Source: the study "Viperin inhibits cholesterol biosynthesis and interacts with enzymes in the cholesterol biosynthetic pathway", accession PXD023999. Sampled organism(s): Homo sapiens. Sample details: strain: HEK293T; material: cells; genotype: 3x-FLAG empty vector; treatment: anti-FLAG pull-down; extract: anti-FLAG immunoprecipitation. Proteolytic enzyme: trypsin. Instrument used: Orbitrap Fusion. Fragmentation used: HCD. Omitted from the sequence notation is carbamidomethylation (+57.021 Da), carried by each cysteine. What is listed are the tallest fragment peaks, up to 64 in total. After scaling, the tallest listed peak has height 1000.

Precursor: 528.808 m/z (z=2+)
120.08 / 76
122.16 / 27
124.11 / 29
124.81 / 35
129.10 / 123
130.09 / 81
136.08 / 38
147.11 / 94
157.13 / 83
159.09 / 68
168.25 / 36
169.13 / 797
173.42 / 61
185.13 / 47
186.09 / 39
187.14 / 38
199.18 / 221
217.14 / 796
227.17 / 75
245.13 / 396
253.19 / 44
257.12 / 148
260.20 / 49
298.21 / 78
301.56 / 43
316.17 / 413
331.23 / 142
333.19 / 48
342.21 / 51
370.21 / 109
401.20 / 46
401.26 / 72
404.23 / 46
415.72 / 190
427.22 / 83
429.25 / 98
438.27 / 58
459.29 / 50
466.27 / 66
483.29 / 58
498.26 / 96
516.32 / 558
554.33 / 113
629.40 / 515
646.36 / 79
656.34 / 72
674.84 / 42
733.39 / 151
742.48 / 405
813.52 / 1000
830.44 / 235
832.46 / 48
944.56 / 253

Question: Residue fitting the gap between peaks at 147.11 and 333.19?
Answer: Peak-to-peak difference 186.08; matches tryptophan (W), residue mass 186.08.

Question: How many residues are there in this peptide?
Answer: 9 residues.

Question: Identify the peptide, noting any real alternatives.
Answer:
1) LLPSLEAWK, firm

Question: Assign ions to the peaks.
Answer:
m/z 129.10: y1-H2O
m/z 130.09: y1-NH3
m/z 147.11: y1
m/z 159.09: immonium W
m/z 199.18: a2
m/z 227.17: b2
m/z 316.17: y2-NH3
m/z 333.19: y2
m/z 404.23: y3
m/z 415.72: y7++
m/z 646.36: y5
m/z 733.39: y6
m/z 830.44: y7

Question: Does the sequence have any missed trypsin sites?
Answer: Missed cleavages: none.

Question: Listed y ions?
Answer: y1, y2, y3, y5, y6 and y7.